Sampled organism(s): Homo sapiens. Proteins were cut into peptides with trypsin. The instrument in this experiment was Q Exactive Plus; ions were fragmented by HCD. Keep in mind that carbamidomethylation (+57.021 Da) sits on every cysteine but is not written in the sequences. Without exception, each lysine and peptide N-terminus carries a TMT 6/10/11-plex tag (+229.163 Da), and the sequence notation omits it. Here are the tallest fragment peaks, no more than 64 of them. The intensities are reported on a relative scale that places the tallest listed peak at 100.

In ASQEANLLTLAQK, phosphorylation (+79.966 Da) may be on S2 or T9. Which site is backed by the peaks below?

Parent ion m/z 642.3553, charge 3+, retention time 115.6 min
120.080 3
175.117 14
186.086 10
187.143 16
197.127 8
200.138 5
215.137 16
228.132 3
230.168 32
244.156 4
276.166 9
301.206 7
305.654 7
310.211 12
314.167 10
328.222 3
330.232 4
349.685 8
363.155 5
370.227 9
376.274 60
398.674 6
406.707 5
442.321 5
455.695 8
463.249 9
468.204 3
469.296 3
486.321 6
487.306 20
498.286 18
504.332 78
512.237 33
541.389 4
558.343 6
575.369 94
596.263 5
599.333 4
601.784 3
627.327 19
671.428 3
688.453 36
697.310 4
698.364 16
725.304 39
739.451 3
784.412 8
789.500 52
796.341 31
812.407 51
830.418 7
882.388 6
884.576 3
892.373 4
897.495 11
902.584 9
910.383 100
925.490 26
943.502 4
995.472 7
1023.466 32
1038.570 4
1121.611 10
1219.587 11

The fragment evidence, b4 at 725.304, y5 at 789.500 and b6 at 910.383, agrees with S2 but not with T9. With the modification at S2, the peptide reads AS[Phospho]QEANLLTLAQK.

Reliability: very high
Identified fragments: 910.383 = b6, 575.369 = y3, 504.332 = y2, 376.274 = y1, 789.500 = y5, 812.407 = b6-H3PO4, 725.304 = b4, 688.453 = y4, 230.168 = intact tag, 1023.466 = b7, 796.341 = b5, 925.490 = b7-H3PO4, 487.306 = y2-NH3, 627.327 = b4-H3PO4, 498.286 = b3-H3PO4, 215.137 = LT internal, 187.143 = LT-CO internal, 698.364 = b5-H3PO4, 310.211 = LLT-H2O internal, 1219.587 = b9-H2O, 186.086 = AN internal, 902.584 = y6, 370.227 = b2-H3PO4, 197.127 = LT-H2O internal, 301.206 = b1, 995.472 = a7, 882.388 = a6, 486.321 = y2-H2O, 558.343 = y3-NH3, 200.138 = NL-CO internal, 596.263 = b3, 1038.570 = b8-H3PO4, 244.156 = y2-NH3^2+, 892.373 = b6-H2O, 697.310 = a4, 671.428 = y4-NH3, 228.132 = NL internal, 884.576 = y6-H2O, 328.222 = LLT internal, 468.204 = b2